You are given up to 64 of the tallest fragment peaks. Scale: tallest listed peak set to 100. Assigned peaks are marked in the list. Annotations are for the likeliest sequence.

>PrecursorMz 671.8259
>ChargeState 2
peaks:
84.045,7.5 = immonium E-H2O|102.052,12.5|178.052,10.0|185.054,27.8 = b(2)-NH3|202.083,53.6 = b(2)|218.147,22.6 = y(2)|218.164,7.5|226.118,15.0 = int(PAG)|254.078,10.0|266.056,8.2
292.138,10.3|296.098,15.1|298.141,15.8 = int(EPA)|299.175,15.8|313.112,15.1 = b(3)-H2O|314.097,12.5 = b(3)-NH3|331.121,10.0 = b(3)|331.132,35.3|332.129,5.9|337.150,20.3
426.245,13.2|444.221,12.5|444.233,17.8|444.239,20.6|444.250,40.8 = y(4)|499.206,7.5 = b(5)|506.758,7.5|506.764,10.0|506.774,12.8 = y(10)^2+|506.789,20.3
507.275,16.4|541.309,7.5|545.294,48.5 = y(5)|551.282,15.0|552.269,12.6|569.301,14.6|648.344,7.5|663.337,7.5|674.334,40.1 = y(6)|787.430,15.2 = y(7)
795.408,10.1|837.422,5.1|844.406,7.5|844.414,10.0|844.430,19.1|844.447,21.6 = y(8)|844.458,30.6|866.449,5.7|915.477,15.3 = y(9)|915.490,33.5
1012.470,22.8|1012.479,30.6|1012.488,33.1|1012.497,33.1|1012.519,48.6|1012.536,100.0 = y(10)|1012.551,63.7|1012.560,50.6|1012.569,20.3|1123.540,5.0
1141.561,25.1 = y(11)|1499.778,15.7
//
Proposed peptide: NSEPAGLETPEAK
Match probability: 0.99
Modified residues: none
Chemical formula: C56H91N15O23
Monoisotopic mass: 1341.6412 Da
Share of listed intensity explained: 39%
Bonds covered: 9 of 12
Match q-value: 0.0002
From protein: Bifunctional glutamate/proline--tRNA ligase (EPRS1, P07814)
Protein positions: 890-902
Organism: Homo sapiens
Observed mass: 1341.637 Da

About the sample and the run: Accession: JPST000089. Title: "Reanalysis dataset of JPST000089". Sample species: Homo sapiens. Sample details: strain: TIG-120; material: dermal fibroblast cells. Enzymatic digestion was performed using trypsin. For these measurements the instrument was TripleTOF 5600.